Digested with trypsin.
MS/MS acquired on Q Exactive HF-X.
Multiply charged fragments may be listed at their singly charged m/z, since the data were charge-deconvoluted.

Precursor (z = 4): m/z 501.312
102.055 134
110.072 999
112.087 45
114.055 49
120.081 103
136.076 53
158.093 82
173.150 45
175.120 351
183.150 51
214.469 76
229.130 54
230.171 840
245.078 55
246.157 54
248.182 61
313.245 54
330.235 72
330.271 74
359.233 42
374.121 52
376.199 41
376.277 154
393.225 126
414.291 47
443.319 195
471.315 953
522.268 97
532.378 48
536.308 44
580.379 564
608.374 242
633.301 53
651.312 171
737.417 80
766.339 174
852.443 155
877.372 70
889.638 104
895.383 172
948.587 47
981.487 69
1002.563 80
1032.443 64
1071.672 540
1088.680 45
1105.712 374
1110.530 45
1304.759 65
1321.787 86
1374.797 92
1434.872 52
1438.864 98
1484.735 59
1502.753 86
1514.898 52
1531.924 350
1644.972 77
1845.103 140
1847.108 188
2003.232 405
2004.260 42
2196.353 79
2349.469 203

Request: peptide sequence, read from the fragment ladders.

Neutral precursor mass: 2001.219 Da, from m/z 501.312 at charge 4+.

Take water plus a proton (19.018) as the start and read the y series from the C-terminus:
y1 376.277: +357.259 = K(+229.16)
y2 532.378: +156.101 = R
y3 889.638: +357.260 = K(+229.16)
y5 1105.712: +216.074 = maybe D + T, or E + S; order not shown
y7 1321.787: +216.075 = maybe D + T, or E + S; order not shown
y8 1434.872: +113.085 = L/I
y9 1531.924: +97.052 = P
How far from the last y ion to MH+? 470.30 = an unassigned stretch

b series from the N-terminal end, starting value H+ (1.007):
b1 114.055: +113.048 = A with the terminal +42.01
b2 471.315: +357.260 = K(+229.16)

These singly charged ions give only part of the sequence: (+42.01)-AK(+229.16)PL[216.075][216.074]K(+229.16)RK(+229.16). Each L may be isoleucine.

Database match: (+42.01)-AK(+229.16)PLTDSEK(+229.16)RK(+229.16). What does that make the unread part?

216.075 Da is TD, whose residues add up to 216.075.
216.074 Da is SE, whose residues add up to 216.075.
Its calculated mass is 2001.219 Da, and the precursor gives 2001.219.

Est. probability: 99%
Assignments:
102.055	Imm-E
112.087	Imm-R-NH3
114.055	b(1)
230.171	cleaved tag
376.277	y(1)
443.319	a(2)
471.315	b(2)
532.378	y(2)
889.638	y(3)
1088.680	y(5)-NH3
1105.712	y(5)
1304.759	y(7)-NH3
1321.787	y(7)
1434.872	y(8)
1514.898	y(9)-NH3
1531.924	y(9)